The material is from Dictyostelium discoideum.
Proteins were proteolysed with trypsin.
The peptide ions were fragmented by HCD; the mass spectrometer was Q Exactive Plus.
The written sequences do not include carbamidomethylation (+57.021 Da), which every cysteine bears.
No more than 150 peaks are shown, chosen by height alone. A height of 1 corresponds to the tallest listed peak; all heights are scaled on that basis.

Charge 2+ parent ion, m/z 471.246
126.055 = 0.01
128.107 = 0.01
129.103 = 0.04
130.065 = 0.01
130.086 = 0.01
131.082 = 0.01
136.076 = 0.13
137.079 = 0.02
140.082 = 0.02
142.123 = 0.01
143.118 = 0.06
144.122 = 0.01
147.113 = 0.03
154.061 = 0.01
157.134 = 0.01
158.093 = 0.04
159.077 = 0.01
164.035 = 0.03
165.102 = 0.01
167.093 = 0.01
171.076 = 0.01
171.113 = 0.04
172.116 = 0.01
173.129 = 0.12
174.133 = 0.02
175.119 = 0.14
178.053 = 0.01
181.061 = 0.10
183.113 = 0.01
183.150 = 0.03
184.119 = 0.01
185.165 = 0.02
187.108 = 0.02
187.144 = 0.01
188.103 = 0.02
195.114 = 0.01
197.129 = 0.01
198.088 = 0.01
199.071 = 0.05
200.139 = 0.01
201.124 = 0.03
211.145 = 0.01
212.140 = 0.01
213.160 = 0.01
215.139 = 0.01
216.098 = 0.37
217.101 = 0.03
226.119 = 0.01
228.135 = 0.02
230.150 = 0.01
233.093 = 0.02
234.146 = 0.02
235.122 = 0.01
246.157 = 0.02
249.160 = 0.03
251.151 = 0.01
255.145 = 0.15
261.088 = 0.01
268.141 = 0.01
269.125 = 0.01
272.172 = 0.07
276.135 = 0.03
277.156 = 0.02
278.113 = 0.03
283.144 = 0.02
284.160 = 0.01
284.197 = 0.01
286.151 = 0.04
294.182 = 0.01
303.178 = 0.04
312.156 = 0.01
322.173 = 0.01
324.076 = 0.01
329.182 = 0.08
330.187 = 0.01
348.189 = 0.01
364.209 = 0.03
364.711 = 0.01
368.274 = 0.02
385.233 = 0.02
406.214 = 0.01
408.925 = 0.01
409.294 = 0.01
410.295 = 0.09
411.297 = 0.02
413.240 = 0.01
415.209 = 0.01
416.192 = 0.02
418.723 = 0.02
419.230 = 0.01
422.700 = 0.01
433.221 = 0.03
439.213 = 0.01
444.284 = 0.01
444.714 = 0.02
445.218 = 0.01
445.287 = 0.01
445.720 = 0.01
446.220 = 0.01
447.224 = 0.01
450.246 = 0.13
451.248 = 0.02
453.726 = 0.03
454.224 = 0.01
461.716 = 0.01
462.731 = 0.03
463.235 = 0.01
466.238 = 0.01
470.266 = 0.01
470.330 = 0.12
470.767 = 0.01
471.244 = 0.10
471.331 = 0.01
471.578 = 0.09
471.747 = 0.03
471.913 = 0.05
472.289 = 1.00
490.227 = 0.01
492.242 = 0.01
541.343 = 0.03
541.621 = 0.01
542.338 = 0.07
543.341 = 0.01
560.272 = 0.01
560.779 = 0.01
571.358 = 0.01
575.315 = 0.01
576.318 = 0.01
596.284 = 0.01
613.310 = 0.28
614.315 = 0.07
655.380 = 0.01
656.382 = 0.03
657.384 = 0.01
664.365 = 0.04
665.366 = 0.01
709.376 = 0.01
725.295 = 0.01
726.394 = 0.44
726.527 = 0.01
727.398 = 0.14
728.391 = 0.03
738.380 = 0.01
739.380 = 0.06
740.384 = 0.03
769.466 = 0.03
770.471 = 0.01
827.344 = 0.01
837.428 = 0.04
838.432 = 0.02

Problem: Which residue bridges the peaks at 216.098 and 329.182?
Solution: The gap is 113.084, which matches leucine or isoleucine (L/I), residue mass 113.084.

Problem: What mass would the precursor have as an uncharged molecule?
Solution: 940.477 Da [(m/z − 1.00728) × 2].

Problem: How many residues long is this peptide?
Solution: Its length is 7 residues.

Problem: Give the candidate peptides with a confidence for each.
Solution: {"SQLYFQR": "very strong, 99%"}

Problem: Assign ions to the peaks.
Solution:
136.076 Imm-Y
137.079 Imm-Y isotope
158.093 y1-NH3
175.119 y1
188.103 a2
198.088 b2-H2O
199.071 b2-NH3
216.098 b2
217.101 b2 isotope
249.160 int. LY-CO
276.135 int. FQ
277.156 int. LY
286.151 y2-NH3
303.178 y2
312.156 b3-NH3
329.182 b3
330.187 b3 isotope
433.221 y3-NH3
450.246 y3
451.248 y3 isotope
462.731 parent-NH3++
463.235 parent-NH3++ isotope
471.244 parent++
471.747 parent++ isotope
492.242 b4
596.284 y4-NH3
613.310 y4
614.315 y4 isotope
726.394 y5
727.398 y5 isotope
837.428 y6-NH3
838.432 y6-NH3 isotope

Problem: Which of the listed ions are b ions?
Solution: b2, b3 and b4.

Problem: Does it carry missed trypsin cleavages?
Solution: Missed sites: 0.

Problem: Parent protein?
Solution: RCR-type E3 ubiquitin transferase (DDB_G0284853, Q54P29), residues 2272 to 2278.